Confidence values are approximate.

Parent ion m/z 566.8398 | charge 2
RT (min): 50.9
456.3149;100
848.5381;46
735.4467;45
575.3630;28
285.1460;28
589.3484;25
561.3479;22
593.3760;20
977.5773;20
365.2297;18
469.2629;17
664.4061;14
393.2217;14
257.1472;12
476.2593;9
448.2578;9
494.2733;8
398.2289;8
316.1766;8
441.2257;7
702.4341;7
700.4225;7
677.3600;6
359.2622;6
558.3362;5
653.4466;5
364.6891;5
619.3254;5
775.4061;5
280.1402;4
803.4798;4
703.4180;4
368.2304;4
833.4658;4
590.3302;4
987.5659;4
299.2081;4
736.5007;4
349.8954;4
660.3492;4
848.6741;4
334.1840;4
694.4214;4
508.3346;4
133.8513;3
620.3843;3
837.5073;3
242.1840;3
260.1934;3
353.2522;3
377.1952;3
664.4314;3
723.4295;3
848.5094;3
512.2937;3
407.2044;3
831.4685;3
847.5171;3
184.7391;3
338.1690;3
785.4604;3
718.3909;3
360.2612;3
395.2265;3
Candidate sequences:
1. (+42.01)-LLEAAHPVLK (uncertain, 55%)
2. (+42.01)-LLAEAHPVLK (outside chance, 20%)
The peaks leave doubt about the order of one residue pair.
Peak annotations for the first candidate:
  242.1840 y2-H2O
  260.1934 y2
  280.1402 AAH internal
  334.1840 HPV internal
  359.2622 y3
  368.2304 y7²⁺
  398.2289 b3
  456.3149 y4
  469.2629 b4
  558.3362 prec-NH3²⁺
  593.3760 y5
  664.4061 y6
  677.3600 b6
  735.4467 y7
  977.5773 y9

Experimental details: Protease: trypsin. Instrument for these spectra: timsTOF Pro.